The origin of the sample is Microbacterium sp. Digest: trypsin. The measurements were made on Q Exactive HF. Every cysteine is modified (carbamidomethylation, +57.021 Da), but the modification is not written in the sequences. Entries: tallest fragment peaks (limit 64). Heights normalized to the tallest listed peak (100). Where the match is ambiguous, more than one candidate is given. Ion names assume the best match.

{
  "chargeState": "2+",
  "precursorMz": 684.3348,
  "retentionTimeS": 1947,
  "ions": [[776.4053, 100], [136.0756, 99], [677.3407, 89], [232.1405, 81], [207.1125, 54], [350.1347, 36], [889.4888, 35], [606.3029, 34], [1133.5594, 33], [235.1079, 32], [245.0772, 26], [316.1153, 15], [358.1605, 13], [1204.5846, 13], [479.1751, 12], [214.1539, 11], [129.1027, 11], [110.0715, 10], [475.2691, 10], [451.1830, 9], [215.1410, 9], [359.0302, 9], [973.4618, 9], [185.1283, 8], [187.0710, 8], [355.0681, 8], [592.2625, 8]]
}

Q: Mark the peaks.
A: 136.0756 is immonium Y, 187.0710 is int AD, 207.1125 is a2, 232.1405 is y2, 235.1079 is b2, 245.0772 is int DE, 316.1153 is int ADE, 350.1347 is b3, 358.1605 is int DEL, 451.1830 is a4, 475.2691 is y4, 479.1751 is b4, 592.2625 is b5, 606.3029 is y5, 677.3407 is y6, 776.4053 is y7, 889.4888 is y8, 1133.5594 is y10, 1204.5846 is y11

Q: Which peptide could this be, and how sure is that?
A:
1) YADELVAMKDGR 99%

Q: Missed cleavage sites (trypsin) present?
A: Missed after K9; count 1.

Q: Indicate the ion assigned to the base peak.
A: m/z: 776.4053 | Ion: y7 | Description: the last 7 residues (VAMKDGR), charge 1+

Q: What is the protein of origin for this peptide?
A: ABC transporter ATP-binding protein (NMQ05_01610, A0ACD4B6V6, Microbacterium maritypicum), residues 209 to 220; it is shared, with other genes numbering 2.